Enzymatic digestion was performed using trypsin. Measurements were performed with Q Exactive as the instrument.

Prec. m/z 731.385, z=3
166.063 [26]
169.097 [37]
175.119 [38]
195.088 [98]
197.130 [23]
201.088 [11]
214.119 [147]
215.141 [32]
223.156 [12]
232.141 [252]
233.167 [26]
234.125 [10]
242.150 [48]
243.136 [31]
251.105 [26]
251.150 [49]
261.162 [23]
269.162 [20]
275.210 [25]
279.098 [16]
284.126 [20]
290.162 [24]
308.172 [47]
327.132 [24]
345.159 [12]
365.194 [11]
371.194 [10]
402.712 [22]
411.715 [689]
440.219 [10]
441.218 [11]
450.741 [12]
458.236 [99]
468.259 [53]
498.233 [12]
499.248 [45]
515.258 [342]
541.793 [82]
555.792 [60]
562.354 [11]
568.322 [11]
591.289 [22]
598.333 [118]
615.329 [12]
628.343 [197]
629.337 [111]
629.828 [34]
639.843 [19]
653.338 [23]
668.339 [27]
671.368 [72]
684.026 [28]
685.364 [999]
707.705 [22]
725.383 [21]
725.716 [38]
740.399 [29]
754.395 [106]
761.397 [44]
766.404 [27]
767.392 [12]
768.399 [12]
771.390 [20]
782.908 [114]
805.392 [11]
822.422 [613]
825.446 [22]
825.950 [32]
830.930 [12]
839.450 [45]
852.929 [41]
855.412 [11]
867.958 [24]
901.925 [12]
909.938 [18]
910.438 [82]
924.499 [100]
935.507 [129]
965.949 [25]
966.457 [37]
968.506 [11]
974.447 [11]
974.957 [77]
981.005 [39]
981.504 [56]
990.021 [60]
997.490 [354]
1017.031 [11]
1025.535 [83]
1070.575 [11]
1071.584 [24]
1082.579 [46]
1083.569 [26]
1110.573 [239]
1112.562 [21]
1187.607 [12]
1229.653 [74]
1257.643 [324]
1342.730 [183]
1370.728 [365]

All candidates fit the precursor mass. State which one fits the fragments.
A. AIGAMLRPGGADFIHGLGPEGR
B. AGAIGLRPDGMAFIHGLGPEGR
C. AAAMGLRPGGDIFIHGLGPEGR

C, which is AAAMGLRPGGDIFIHGLGPEGR. Matches among the b and y ions: 23 for A, 21 for B and 31 for C.

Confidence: almost certain
Fragment ions: y1 +R 175.119 | y2 +G 232.141 | y4 +PE 458.236 | y6 +LG 628.343 | y7 +G 685.364 | y8 +H 822.422 | y8^2 411.715 | y9 +I 935.507 | y9^2 468.259 | y10 +F 1082.579 | y10^2 541.793 | y11^2 +I 598.333 | y15^2 761.397 | y18^2 +GLR 924.499 | y19^2 +M 990.021 | y20^2 +A 1025.535 | y20^3 684.026 | y21^3 +A 707.705 | b3 +AAA 214.119 | b4 +M 345.159 | b7 +GLR 671.368 | b9 +PG 825.446 | b11 +GD 997.490 | b11^2 499.248 | b12 +I 1110.573 | b12^2 555.792 | b13 +F 1257.643 | b14 +I 1370.728 | b15^2 +H 754.395 | b16^2 +G 782.908 | b17^2 +L 839.450 | b18^2 +G 867.958 | b20^2 +PE 981.005 | y5-NH3 498.233 | y7-NH3 668.339 | y8-NH3 805.392 | y8-H2O^2 402.712 | y19-NH3^2 981.504 | y20-NH3^2 1017.031 | b17-NH3^2 830.930 | a13 1229.653 | a14 1342.730 | precursor-H2O^3 725.383 | precursor-NH3^3 725.716 | internal HG 195.088 | internal IH-CO 223.156 | internal IF-CO 233.167 | internal IH 251.150 | internal IF 261.162 | internal GPE 284.126 | internal IHG 308.172 | internal PGGD 327.132 | internal HGLG 365.194